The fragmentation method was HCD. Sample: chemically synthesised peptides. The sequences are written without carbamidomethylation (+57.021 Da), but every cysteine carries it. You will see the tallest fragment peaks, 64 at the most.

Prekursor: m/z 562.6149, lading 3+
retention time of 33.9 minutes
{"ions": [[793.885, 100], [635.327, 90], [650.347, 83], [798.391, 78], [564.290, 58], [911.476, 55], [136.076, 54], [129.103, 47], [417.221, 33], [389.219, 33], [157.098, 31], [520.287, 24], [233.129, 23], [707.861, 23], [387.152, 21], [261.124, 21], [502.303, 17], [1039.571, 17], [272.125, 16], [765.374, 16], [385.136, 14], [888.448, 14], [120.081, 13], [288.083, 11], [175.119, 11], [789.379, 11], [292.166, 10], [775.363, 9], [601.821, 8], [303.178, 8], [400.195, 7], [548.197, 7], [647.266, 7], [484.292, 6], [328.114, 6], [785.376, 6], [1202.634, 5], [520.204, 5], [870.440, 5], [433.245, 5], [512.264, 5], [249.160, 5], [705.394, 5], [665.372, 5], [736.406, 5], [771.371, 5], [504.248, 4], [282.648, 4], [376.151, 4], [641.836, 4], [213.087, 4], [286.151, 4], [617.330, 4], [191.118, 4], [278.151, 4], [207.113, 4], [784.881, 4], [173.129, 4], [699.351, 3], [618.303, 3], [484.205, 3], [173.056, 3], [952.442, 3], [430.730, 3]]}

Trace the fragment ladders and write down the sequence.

Charge 3+ and m/z 562.6149 put the neutral mass of the precursor at 1684.823 Da.

y series, C-terminal residue first, counted from water plus a proton (19.018):
y1 175.119: +156.101 = R
y2 303.178: +128.059 = Q
y3 417.221: +114.043 = N
y4 564.290: +147.069 = F
y5 635.327: +71.037 = A
y6 798.391: +163.064 = Y
y7 911.476: +113.085 = L/I
y8 1039.571: +128.095 = K
y9 1202.634: +163.063 = Y
Final y -> MH+: 483.20 = an open gap

Series: b; read from: N-terminus; start: a proton (1.007):
b? 157.098: +156.091 = a gap consistent with R, or G + V
b? 272.125: +115.027 = D
b? 387.152: +115.027 = D
b? 484.205: +97.053 = P
b? 647.266: +163.061 = Y
b? 775.363: +128.097 = K
b? 888.448: +113.085 = L/I

Putting the steps together: (156.091 Da)DDPYKLYAFNQR. This is not a full sequence. Read L as L or I.

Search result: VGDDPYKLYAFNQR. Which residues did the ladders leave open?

VG weighs 156.090, for the gap of 156.091.
Its calculated mass is 1684.821 Da, and the precursor gives 1684.823.

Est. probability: 0.99
Marked peaks:
  175.119 y_1
  303.178 y_2
  417.221 y_3
  564.290 y_4
  282.648 y_4++
  635.327 y_5
  798.391 y_6
  911.476 y_7
  1039.571 y_8
  520.287 y_8++
  1202.634 y_9
  601.821 y_9++
  650.347 y_10++
  707.861 y_11++
  765.374 y_12++
  793.885 y_13++
  157.098 b_2
  272.125 b_3
  387.152 b_4
  484.205 b_5
  647.266 b_6
  775.363 b_7
  888.448 b_8
  286.151 y_2-NH3
  400.195 y_3-NH3
  618.303 y_5-NH3
  641.836 y_10-NH3++
  699.351 y_11-NH3++
  784.881 y_13-H2O++
  785.376 y_13-NH3++
  870.440 b_8-H2O
  129.103 a_2
  173.056 int GD
  213.087 int DP
  233.129 int PY-CO
  261.124 int PY
  288.083 int GDD
  292.166 int YK
  328.114 int DDP
  376.151 int DPY
  385.136 int GDDP
  389.219 int PYK
  502.303 int PYKL
  504.248 int DPYK
  665.372 int PYKLY
  736.406 int PYKLYA
  120.081 F immonium
  136.076 Y immonium